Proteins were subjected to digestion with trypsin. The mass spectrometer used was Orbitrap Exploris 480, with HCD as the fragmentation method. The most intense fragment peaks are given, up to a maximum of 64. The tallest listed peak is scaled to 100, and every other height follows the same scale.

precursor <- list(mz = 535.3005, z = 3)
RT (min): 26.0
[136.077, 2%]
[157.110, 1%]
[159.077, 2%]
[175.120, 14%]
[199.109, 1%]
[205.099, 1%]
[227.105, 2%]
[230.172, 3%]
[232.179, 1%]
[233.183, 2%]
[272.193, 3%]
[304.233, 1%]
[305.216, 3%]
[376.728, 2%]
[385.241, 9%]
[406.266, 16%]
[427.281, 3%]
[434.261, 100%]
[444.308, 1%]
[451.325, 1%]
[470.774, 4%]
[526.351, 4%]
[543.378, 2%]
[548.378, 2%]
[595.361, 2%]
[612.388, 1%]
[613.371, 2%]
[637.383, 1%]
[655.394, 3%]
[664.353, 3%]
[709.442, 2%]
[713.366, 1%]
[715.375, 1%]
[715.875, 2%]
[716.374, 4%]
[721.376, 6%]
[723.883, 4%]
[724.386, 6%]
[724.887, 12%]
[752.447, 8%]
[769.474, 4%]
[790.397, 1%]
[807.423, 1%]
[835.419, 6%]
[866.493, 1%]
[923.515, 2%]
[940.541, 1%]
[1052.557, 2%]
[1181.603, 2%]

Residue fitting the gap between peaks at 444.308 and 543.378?
The gap is 99.070, which matches valine (V), residue mass 99.068.

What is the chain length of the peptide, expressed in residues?
Number of residues: 11.

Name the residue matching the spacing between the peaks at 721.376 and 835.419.
The spacing of 114.043 matches asparagine (N), whose residue mass is 114.043.

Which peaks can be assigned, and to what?
y1 at 175.12, y3 at 444.31, y4 at 543.38, y4^2+ at 272.19, y6 at 769.47, y6^2+ at 385.24, y8 at 940.54, y8^2+ at 470.77, b1 at 406.27, b3 at 664.35, b4 at 721.38, b5 at 835.42, y1-18 at 157.11, y3-17 at 427.28, y4-17 at 526.35, y5-17 at 655.39, y6-17 at 752.45, y6-17^2+ at 376.73, y7-17 at 866.49, y8-17 at 923.52, y9-17 at 1052.56, y10-17 at 1181.60, a5 at 807.42, int. PEVLR at 595.36, intact tag at 305.22

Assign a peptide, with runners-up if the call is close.
  [+304.2071]-TEEGNPEVLRR, near certain

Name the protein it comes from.
Son of sevenless homolog 1 (Sos1, Q62245), residues 940 to 950; number of other genes with the same peptide: 1.

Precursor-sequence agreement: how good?
A theoretical m/z of 535.2956 puts the error at +9.1 ppm.

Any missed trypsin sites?
1 skipped, after R10.

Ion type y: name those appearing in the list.
y1, y3, y4, y6 and y8.